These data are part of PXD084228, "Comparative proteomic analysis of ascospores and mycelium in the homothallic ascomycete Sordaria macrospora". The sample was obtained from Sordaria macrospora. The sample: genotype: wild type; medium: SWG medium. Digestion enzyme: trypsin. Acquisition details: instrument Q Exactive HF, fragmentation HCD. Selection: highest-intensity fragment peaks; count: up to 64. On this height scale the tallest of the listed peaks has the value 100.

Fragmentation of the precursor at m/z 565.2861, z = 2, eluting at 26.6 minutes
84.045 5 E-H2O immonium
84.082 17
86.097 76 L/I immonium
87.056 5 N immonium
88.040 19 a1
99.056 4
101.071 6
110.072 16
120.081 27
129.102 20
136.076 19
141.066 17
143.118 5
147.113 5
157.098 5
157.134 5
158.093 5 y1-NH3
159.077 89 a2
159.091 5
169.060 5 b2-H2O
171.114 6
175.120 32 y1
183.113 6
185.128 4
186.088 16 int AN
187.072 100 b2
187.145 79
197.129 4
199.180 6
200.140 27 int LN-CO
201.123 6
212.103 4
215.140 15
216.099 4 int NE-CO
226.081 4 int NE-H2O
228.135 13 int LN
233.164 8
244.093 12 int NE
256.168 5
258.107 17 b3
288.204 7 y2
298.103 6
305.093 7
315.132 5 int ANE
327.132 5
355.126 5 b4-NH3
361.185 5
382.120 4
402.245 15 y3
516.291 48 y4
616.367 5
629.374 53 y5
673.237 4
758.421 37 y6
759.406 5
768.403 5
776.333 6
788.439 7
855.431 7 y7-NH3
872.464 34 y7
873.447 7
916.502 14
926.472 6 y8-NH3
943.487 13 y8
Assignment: DAANELNNLR (confidence 0.99)
Modifications: none
Elemental formula: C45H76N16O18
Calculated monoisotopic mass: 1128.5523 Da
Error: +4.7 ppm
Share of listed intensity explained: 64%
Backbone bonds with an ion: 8 of 9
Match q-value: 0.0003
Observed mass: 1128.558 Da
Order taken from the database: D1-A2